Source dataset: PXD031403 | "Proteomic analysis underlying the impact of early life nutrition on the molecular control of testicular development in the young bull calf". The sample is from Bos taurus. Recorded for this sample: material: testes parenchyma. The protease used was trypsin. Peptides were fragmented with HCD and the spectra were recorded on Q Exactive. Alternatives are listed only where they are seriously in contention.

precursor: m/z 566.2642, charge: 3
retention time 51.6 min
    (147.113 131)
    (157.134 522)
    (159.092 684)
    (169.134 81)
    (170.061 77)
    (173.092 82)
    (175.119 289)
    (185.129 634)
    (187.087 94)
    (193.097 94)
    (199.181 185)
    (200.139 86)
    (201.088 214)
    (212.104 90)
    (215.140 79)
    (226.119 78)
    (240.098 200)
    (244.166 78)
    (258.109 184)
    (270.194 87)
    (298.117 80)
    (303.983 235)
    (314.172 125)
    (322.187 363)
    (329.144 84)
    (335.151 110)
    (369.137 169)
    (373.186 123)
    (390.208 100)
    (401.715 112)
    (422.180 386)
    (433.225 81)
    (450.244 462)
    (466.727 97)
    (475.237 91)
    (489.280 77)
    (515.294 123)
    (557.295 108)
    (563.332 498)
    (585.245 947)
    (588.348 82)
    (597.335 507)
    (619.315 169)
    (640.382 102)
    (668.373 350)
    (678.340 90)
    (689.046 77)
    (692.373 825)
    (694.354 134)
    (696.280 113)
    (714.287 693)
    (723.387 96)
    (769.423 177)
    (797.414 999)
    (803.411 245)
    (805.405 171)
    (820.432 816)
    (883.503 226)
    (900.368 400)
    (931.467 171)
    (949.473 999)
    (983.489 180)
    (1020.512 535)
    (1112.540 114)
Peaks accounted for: 175.12: y1, 335.15: y2, 422.18: y3, 585.25: y4, 714.29: y5, 900.37: y6, 270.19: b2, 597.34: b5, 668.37: b6, 797.41: b7, 983.49: b8, 1112.54: b9, 696.28: y5-H2O, 390.21: b7-H2O 2+, 640.38: a6, 769.42: a7, 159.09: immonium W
Ranking: {"RLPTEAEWEYSC[Carbamidomethyl]R": 0.99}
Chemical formula: C73H109N21O24S
Error: +1.9 ppm
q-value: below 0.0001
Taxon: Bos taurus